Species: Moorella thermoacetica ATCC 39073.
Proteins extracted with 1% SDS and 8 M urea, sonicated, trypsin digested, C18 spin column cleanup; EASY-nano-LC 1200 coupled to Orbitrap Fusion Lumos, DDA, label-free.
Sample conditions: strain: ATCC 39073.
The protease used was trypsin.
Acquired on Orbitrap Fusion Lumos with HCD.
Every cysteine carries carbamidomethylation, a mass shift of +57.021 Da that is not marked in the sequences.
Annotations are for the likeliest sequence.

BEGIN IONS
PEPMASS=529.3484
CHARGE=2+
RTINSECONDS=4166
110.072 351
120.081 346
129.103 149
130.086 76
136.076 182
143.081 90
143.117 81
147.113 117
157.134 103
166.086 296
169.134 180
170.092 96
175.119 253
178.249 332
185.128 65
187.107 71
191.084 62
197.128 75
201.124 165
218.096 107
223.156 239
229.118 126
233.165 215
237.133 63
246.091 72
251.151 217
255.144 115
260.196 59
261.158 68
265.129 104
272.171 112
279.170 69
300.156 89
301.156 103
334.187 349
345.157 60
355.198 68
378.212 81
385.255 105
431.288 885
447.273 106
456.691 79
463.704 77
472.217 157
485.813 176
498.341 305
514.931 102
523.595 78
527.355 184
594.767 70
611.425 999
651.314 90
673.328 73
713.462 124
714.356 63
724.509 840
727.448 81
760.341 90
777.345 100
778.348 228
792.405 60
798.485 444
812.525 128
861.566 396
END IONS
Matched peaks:
- 611.425: y(5)+
- 431.288: y(7)++
- 724.509: y(6)+
- 861.566: y(7)+
- 110.072: immonium H
- 334.187: b(3)+
- 498.341: y(4)+
- 175.119: y(1)+
- 223.156: int HI-CO
- 251.151: int HI
- 169.134: a(2)+
- 255.144: y(2)-NH3+
- 272.171: y(2)+
- 447.273: b(4)+
- 385.255: y(3)+
- 197.128: b(2)+
- 237.133: int VH
Candidate: PVHILIIPR
ID confidence: almost certain, 99%
Alternative assignments: n/a
Modified residues: none
Formula: C51H88N14O10
Explained intensity: 49%
Bond coverage: 7 of 8
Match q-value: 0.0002
Measured neutral mass: 1056.682 Da
Residues the ladder does not order: P1-V2